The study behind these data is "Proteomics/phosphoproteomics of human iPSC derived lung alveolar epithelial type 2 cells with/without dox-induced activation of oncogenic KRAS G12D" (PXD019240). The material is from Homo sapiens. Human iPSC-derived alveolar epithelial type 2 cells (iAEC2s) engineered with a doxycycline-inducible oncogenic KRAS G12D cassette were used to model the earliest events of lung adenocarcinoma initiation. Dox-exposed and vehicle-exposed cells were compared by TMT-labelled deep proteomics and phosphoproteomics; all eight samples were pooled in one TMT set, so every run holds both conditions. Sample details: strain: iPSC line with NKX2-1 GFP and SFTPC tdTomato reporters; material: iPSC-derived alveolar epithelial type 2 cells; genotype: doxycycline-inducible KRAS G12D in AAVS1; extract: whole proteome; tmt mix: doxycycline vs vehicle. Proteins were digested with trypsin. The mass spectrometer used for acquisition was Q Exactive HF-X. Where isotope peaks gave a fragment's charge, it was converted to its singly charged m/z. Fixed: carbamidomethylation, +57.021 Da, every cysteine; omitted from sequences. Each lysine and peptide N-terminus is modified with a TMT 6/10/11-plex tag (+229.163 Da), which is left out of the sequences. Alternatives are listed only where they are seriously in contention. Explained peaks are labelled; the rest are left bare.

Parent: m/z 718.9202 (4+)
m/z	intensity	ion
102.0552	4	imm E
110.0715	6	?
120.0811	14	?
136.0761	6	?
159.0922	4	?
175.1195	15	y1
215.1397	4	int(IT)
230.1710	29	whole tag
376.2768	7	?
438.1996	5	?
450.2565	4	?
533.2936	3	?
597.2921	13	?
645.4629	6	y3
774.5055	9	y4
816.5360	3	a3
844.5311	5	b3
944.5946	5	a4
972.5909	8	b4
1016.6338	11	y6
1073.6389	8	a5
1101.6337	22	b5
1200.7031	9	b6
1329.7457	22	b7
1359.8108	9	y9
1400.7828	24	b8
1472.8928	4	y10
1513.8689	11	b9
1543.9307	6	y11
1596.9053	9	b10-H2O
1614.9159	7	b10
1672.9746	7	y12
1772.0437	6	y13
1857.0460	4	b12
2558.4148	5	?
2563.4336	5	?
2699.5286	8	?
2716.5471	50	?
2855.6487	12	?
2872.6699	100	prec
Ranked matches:
#1 EKQQEVEAITLELEELKR, probability 99%
Modifications: only the fixed ones | Theoretical neutral mass: 2871.6526 Da | Mass error: -0.3 ppm | Intensity explained: 71% | Bonds covered: 12 of 17 | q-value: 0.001 | Protein match: Structural maintenance of chromosomes protein 2 (SMC2, O95347) | Position in protein: 814-831 | Observed mass: 2871.652 Da | Residues the ladder does not order: E1-Q3, L11-E12, L13-E14, L16-K17